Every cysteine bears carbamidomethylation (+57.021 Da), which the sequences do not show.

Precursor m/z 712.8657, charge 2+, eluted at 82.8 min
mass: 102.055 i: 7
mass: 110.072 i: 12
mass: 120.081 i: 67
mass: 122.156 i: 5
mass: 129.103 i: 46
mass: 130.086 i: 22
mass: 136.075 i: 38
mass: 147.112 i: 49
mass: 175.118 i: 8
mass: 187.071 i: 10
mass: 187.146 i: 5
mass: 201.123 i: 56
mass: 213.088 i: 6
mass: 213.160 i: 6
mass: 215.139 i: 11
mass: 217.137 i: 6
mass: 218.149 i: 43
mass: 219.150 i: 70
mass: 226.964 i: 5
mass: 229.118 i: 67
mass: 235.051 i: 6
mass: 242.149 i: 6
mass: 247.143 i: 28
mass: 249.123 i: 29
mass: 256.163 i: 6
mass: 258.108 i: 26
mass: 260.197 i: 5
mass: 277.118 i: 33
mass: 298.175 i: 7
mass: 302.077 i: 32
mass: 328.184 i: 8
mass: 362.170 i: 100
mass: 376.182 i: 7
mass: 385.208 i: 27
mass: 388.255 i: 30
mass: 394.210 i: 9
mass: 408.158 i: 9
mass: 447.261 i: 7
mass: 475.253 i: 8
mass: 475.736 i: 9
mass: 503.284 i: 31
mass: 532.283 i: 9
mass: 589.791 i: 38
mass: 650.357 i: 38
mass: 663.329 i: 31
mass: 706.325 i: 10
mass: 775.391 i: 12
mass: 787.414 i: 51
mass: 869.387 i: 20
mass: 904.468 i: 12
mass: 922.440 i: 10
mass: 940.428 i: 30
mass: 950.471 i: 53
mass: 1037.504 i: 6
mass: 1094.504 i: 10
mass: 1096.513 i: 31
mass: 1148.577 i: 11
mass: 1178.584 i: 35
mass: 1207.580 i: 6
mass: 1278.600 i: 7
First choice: VFDIYHFN(deam)GIAK
ID confidence: 0.99
Mods: deamidation on N8 | Formula: C69H97N15O18 | Intensity explained: 72% | Bond coverage: 11 of 11 | Order taken from the database: none
Marked peaks:
ion	m/z
immonium H	110.072
immonium F	120.081
y1-H2O	129.103
y1-NH3	130.086
immonium Y	136.075
y1	147.112
y2-NH3	201.123
y2	218.149
a2	219.150
DI internal	229.118
GIA internal	242.149
b2	247.143
b3	362.170
y4	388.255
y7²⁺	394.210
a4	447.261
b4	475.253
y8²⁺	475.736
y5	503.284
y9²⁺	532.283
y10²⁺	589.791
y6	650.357
y11²⁺	663.329
b6	775.391
y7	787.414
b7	922.440
y8	950.471
b9	1094.504
y10	1178.584
b10	1207.580
b11	1278.600

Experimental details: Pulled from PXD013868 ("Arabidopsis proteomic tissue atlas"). The sample was obtained from Arabidopsis thaliana. Experimental condition: strain: Columbia-0; genotype: wild type. Digestion of the proteins employed trypsin. Instrument = Q Exactive HF; fragmentation = HCD.